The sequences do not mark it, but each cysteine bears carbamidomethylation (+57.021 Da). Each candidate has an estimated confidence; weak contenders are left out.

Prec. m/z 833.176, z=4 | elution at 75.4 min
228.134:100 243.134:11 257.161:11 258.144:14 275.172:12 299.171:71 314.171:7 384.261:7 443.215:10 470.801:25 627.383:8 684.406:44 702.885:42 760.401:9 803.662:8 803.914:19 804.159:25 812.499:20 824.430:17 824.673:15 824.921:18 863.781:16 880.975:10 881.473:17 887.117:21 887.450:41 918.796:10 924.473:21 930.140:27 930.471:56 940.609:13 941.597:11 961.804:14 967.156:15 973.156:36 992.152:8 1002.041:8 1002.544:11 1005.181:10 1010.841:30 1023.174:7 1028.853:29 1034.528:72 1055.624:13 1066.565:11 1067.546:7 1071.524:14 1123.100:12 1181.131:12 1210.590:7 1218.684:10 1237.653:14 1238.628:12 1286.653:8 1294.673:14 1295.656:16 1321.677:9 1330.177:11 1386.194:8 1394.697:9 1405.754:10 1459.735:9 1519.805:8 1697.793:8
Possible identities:
1. VQALEEANNDLENKIQDWYDKKGPAAIQK at M+1 (prob. 90%)
Chemical formula: C146H230N40O49 | Intensity explained: 72% | Cleavages seen: 21 of 28 | From protein: Keratin, type I cytoskeletal 9 (KRT9, P35527) | Protein positions: 171-199 | Species: Homo sapiens | Measured neutral mass: 3328.675 Da (M+1 peak)
Peak identities: 228.134 [b2], 243.134 [int LE], 257.161 [y2-18], 258.144 [y2-17], 275.172 [y2], 299.171 [b3], 314.171 [int ALE], 443.215 [int ALEE], 470.801 [y9(2+)], 627.383 [y6], 684.406 [y7], 702.885 [y12(2+)], 760.401 [y13(2+)], 812.499 [y8], 824.430 [y14(2+)], 880.975 [y15(2+)], 881.473 [y15(2+) iso1], 887.117 [y23(3+)], 887.450 [y23(3+) iso1], 930.140 [y24(3+)], 930.471 [y24(3+) iso1], 940.609 [y9], 973.156 [y25(3+)], 1002.041 [y17(2+)], 1002.544 [y17(2+) iso1], 1010.841 [y26(3+)], 1034.528 [y27(3+)], 1055.624 [y10], 1066.565 [y18(2+)], 1123.100 [y19(2+)], 1218.684 [y11], 1237.653 [y21(2+)], 1294.673 [y22(2+)], 1321.677 [y23-17(2+)], 1330.177 [y23(2+)], 1386.194 [y24-17(2+)], 1394.697 [y24(2+)], 1519.805 [y13]

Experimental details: Derived from Homo sapiens. The protein sample was treated with trypsin for digestion. Ions fragmented via HCD.